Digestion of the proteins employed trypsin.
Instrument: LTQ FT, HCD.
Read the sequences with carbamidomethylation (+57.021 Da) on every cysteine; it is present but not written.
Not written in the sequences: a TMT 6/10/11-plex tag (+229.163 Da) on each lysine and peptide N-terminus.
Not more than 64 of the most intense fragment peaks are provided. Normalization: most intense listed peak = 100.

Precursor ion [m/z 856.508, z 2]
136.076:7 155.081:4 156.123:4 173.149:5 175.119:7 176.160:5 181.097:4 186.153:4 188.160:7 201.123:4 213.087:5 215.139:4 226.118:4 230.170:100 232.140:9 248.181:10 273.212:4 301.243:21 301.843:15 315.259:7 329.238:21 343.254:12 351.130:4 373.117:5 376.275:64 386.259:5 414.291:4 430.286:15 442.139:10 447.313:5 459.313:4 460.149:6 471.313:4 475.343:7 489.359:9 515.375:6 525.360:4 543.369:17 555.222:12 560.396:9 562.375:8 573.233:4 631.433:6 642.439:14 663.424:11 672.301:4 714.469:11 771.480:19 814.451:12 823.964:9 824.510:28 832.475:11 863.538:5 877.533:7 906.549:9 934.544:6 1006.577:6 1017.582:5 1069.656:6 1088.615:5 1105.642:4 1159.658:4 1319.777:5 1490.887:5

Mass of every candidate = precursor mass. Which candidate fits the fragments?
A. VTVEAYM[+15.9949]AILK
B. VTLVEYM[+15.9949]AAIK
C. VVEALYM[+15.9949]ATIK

B fits best. A count of matched b and y ions gives 4 for A, 10 for B and 3 for C.

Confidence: firm, 99%
Interpreted peaks:
376.28,y1 +K
489.36,y2 +I
560.40,y3 +A
631.43,y4 +A
329.24,b1 +V
430.29,b2 +T
543.37,b3 +L
642.44,b4 +V
771.48,b5 +E
934.54,b6 +Y
714.47,y5-CH4SO
877.53,y6-CH4SO
1006.58,y7-CH4SO
1105.64,y8-CH4SO
1319.78,y10-CH4SO
525.36,b3-H2O
1017.58,b7-CH4SO
1088.62,b8-CH4SO
1159.66,b9-CH4SO
301.24,a1
515.38,a3
906.55,a6
824.51,p-CH4SO^2
136.08,imm(Y)
230.17,whole tag